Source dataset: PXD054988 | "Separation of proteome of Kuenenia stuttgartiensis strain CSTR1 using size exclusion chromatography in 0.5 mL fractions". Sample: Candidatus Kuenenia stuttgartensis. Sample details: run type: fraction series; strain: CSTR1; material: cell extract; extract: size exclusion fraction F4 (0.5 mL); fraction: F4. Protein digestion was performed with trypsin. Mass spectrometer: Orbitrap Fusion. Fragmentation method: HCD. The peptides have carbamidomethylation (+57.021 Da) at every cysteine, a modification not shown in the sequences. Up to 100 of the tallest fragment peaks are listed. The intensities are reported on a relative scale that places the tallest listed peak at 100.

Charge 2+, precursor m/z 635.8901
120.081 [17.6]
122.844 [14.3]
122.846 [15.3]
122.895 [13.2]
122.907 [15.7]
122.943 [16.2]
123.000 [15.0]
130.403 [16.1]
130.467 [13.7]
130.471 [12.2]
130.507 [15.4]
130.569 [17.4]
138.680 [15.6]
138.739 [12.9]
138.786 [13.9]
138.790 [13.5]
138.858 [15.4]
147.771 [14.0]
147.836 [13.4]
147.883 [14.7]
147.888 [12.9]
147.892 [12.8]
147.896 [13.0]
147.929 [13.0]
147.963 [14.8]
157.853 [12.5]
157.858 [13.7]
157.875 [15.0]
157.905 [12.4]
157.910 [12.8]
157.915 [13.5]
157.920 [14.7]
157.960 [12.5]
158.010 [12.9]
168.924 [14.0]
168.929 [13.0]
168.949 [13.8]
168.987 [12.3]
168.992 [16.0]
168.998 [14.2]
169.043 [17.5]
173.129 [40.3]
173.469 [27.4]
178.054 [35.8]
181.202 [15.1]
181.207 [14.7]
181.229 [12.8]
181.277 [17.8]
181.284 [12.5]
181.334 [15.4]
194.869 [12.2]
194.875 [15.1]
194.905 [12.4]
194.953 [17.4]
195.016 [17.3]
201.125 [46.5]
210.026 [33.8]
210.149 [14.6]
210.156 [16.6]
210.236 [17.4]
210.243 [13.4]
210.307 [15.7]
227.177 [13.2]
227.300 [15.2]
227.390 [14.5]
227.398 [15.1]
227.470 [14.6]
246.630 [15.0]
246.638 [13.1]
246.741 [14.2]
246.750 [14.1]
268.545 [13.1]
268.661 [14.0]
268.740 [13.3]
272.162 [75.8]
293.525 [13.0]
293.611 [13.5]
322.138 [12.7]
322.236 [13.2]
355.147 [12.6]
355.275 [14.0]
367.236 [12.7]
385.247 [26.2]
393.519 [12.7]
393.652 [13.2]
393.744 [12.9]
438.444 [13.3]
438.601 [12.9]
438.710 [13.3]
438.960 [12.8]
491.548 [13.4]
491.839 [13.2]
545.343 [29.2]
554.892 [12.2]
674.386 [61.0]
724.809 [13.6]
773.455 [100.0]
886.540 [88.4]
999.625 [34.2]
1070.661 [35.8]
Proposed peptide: SLALLVESGLLR
Conf.: 0.99
Molecular formula: C57H103N15O17; Theoretical neutral mass: 1269.7656 Da; Mass error: +0.0 ppm; Bonds covered: 6 of 11; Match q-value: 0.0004; Organism: Kuenenia stuttgartiensis
Marked peaks: {"773.46": "y7", "886.54": "y8", "272.16": "b3", "674.39": "y6", "201.13": "b2", "173.13": "a2", "1070.66": "y10", "999.63": "y9", "545.34": "y5", "385.25": "b4", "367.24": "b4-H2O"}